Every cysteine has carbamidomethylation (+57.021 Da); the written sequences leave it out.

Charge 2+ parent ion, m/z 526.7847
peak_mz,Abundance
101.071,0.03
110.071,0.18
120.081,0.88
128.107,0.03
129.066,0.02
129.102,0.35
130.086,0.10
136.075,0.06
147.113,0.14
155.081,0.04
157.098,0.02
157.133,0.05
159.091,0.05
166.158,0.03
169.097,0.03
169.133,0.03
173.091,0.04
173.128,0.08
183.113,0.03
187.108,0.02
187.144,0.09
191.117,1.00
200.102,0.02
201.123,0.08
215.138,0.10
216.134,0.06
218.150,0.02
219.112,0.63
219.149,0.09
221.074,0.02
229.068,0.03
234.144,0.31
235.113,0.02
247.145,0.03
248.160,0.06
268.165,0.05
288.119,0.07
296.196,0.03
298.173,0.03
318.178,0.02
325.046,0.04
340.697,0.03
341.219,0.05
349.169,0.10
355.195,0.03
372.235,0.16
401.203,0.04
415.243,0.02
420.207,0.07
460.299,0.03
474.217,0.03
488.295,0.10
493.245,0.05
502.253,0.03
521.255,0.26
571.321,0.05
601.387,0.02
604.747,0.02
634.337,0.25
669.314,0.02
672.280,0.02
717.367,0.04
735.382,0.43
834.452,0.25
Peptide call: AFVTLTADSK
Est. probability: 0.99
Mods: none | Calculated mass: 1051.5550 Da | Precursor mass error: -0.1 ppm | Cleavages seen: 8 of 9 | Observed mass: 1051.555 Da
Ions assigned: 191.12 = a2, 120.08 = Imm-F, 219.11 = b2, 735.38 = y7, 129.10 = y1-H2O, 234.14 = y2, 521.26 = y5, 634.34 = y6, 834.45 = y8, 147.11 = y1, 349.17 = y3, 130.09 = y1-NH3, 215.14 = int TL, 219.15 = int FV-CO, 187.14 = int TL-CO, 201.12 = int VT, 173.13 = int VT-CO, 288.12 = int TAD, 420.21 = y4, 216.13 = y2-H2O, 155.08 = int TA-H2O, 173.09 = int TA, 401.20 = int LTAD, 717.37 = y7-H2O, 247.15 = int FV, 183.11 = int VT-H2O, 318.18 = b3

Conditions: Proteolysis was carried out with trypsin. Spectrometer: Q Exactive. Fragment m/z values are singly charged equivalents where a charge could be assigned, and as recorded otherwise.